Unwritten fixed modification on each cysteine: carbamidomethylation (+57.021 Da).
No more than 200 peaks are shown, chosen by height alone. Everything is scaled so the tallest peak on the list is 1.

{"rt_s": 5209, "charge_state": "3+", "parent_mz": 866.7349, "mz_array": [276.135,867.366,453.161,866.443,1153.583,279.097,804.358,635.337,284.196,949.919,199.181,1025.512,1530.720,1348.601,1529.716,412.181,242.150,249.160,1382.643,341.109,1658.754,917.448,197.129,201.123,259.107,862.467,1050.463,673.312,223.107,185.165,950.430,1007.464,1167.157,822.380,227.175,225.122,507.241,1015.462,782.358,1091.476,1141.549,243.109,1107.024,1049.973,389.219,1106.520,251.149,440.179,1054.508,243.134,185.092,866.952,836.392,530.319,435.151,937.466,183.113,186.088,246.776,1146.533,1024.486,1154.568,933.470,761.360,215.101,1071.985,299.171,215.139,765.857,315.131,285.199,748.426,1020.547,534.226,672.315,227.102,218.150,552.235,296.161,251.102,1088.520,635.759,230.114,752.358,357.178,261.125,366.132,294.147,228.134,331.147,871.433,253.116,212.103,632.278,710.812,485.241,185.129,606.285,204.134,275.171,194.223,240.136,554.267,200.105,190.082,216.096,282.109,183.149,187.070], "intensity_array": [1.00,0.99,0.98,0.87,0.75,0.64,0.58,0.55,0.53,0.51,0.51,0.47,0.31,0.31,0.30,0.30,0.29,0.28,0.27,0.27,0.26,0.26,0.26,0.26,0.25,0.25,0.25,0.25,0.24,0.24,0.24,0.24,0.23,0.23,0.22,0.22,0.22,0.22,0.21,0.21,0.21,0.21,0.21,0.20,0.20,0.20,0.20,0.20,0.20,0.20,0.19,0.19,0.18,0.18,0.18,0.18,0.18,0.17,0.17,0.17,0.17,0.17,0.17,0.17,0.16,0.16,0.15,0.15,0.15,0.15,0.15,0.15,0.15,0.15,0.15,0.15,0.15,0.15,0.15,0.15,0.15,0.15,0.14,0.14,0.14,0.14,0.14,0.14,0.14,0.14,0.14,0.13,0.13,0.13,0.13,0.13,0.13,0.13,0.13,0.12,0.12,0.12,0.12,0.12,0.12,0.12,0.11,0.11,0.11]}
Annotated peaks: [(204.134, "y2 +GK"), (507.241, "y5 +DST"), (635.337, "y6 +K"), (748.426, "y7 +I"), (862.467, "y8 +N"), (1025.512, "y9 +Y"), (1153.583, "y11 +GA"), (1382.643, "y13 +ND"), (1529.716, "y14 +F"), (1658.754, "y15 +E"), (453.161, "b4"), (552.235, "b5 +V"), (1015.462, "y18-17^2"), (435.151, "b4-18"), (534.226, "b5-18"), (366.132, "internal SYD"), (389.219, "internal FQL"), (1530.720, "y14+i")]
Candidate sequences:
1. SSYDVFQLEFNDGAYNIKDSTGK 98%
Formula: C115H168N28O41
Matched intensity: 22%
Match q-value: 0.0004
Neutral mass: 2597.183 Da
Residues whose order the peaks leave open: S1-D4, F6-L8, N11-D12, G13-A14, D19-T21, G22-K23

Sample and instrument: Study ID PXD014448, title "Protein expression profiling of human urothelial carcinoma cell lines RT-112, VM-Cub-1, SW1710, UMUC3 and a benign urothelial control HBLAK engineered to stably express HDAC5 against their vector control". Taxonomy: Homo sapiens. The sample: strain: VM-CUB-1; material: cultured cells; genotype: empty vector control; health: urothelial carcinoma; medium: DMEM GlutaMAX with 10% fetal calf serum. Protease used: trypsin. Setup: Q Exactive, HCD.